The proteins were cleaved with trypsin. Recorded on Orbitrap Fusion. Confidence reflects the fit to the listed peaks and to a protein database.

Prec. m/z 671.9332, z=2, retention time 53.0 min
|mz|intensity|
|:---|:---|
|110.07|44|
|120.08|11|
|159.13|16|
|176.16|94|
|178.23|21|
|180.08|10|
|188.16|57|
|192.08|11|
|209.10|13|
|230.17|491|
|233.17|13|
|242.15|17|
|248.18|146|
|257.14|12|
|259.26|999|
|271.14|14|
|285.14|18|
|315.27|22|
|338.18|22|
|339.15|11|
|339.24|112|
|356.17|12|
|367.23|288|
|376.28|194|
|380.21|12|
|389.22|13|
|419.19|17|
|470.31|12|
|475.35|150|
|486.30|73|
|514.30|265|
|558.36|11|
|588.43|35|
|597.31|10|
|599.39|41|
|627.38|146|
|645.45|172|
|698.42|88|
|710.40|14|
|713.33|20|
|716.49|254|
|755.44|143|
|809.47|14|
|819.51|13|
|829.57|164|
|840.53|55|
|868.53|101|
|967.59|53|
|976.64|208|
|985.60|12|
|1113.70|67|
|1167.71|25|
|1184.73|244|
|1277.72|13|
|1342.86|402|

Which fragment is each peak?
230.17 cleaved tag; 1342.86 p; 367.23 b1; 514.30 b2; 716.49 y5; 976.64 y7; 376.28 y1; 645.45 y4; 829.57 y6; 475.35 y2; 627.38 b3; 755.44 b5; 339.24 a1; 868.53 b6; 698.42 b4; 486.30 a2; 840.53 a6; 967.59 b7; 110.07 immonium H; 599.39 a3; 588.43 y3; 242.15 int(IAG); 389.22 int(FIAG); 120.08 immonium F

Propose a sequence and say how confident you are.
(tmt)-HFIAGIVK(tmt) (prob. 99%)

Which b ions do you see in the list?
b1, b2, b3, b4, b5, b6 and b7.

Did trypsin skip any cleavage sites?
Missed cleavages: none.

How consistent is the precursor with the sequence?
From the calculated m/z, 671.9342, an error of -1.5 ppm follows.